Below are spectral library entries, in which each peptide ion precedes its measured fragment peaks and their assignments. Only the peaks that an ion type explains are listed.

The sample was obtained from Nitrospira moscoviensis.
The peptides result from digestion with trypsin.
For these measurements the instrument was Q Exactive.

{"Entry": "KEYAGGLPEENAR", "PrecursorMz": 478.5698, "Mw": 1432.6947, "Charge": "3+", "m_z": [136.075, 175.118, 358.170, 360.197, 471.235, 489.235, 606.281, 618.280, 715.339, 719.363], "y": [20, 67, 100, 17, 16, 57, 44, 70, 79, 15], "ion": ["immonium Y", "y1+", "y6++", "y3+", "y4-H2O+", "y4+", "b6+", "y5+", "y6+", "b7+"]}
Estimated probability: 99%

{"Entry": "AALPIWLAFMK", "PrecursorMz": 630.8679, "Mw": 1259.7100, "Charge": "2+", "m_z": [104.054, 115.087, 120.081, 129.103, 130.087, 143.082, 147.113, 159.092, 278.153, 371.208, 397.223, 425.221, 496.260, 510.311, 581.343, 609.339, 795.427], "y": [16, 25, 100, 72, 18, 28, 29, 60, 12, 14, 19, 17, 26, 9, 15, 15, 40], "ion": ["immonium M", "a2+", "immonium F", "y1-H2O+", "y1-NH3+", "b2+", "y1+", "immonium W", "y2+", "WLA internal", "PIW internal", "y3+", "y4+", "LPIW internal", "PIWLA internal", "y5+", "y6+"]}
Estimated probability: 90%